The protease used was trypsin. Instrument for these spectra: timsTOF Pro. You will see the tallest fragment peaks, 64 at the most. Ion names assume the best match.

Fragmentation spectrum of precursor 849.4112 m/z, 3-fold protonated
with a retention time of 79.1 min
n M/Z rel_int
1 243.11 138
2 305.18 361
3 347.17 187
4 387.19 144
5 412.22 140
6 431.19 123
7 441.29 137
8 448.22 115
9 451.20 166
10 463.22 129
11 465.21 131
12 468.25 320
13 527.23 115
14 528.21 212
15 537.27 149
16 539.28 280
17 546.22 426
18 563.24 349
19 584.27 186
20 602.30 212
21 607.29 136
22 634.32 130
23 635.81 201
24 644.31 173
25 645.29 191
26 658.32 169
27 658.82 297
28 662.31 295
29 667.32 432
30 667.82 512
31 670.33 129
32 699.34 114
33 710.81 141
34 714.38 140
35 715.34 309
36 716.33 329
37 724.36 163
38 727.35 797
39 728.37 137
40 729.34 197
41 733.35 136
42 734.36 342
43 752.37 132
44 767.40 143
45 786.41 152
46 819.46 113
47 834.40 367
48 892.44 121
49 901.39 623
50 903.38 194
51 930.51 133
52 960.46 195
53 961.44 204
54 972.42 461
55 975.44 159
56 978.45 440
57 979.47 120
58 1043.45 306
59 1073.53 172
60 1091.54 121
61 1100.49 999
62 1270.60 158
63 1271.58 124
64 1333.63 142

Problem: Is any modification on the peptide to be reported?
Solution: Yes. To be listed: propionamide on C19.

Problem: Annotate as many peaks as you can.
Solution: 305.18 is y3+ +TGK | 468.25 is y4+ +Y | 539.28 is y5+ +A | 670.33 is y6+ +M | 727.35 is y7+ +G | 901.39 is y8+ +C[Propionamide] | 451.20 is y8++ | 972.42 is y9+ +A | 1043.45 is y10+ +A | 1100.49 is y11+ +G | 607.29 is y12++ +L | 1270.60 is y13+ +G | 635.81 is y13++ | 347.17 is b3+ +QAF | 448.22 is b4+ +T | 563.24 is b5+ +D | 662.31 is b6+ +V | 733.35 is b7+ +A | 834.40 is b8+ +T | 978.45 is b10+ +GS | 1091.54 is b11+ +L | 1333.63 is b14+ +GQG | 431.19 is b4-NH3+ | 546.22 is b5-NH3+ | 644.31 is b6-H2O+ | 645.29 is b6-NH3+ | 715.34 is b7-H2O+ | 716.33 is b7-NH3+ | 960.46 is b10-H2O+ | 961.44 is b10-NH3+ | 1073.53 is b11-H2O+ | 634.32 is a6+ | 243.11 is internal-GQG

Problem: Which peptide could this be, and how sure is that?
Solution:
1) QAFTDVATGSLGQGLGAAC[Propionamide]GMAYTGK - 99%

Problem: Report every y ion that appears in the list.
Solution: y3, y4, y5, y6, y7, y8, y9, y10, y11, y12 and y13.